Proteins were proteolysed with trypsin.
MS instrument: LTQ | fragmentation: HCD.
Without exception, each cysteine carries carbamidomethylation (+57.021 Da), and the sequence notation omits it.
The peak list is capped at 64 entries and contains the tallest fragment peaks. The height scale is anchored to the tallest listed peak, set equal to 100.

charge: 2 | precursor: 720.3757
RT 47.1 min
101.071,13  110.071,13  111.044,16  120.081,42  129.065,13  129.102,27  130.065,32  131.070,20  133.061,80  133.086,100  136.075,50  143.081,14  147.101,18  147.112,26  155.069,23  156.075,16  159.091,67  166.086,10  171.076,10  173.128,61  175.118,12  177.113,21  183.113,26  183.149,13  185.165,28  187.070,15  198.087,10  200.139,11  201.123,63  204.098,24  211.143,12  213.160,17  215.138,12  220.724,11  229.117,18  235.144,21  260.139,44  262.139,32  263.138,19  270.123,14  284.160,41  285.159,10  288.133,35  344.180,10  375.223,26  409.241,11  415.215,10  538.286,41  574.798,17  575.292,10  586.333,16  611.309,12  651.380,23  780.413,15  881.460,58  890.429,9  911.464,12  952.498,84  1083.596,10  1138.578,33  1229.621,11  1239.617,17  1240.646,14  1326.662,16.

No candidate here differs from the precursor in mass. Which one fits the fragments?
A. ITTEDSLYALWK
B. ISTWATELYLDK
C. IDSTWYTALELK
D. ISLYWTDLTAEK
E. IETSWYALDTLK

B = ISTWATELYLDK. Matched b and y ions stand at 3 for A, 11 for B, 3 for C, 4 for D and 3 for E.

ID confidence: 99%
Peaks accounted for:
147.112,y1
262.139,y2
375.223,y3
538.286,y4
780.413,y6
881.460,y7
952.498,y8
1138.578,y9
1239.617,y10
1326.662,y11
201.123,b2
129.102,y1-H2O
611.309,y10-H2O 2+
183.113,b2-H2O
284.160,b3-H2O
173.128,a2
229.117,int(LD)
260.139,int(TW-CO)
270.123,int(TW-H2O)
288.133,int(TW)
344.180,int(TEL)
415.215,int(ATEL)
136.075,Y immonium
159.091,W immonium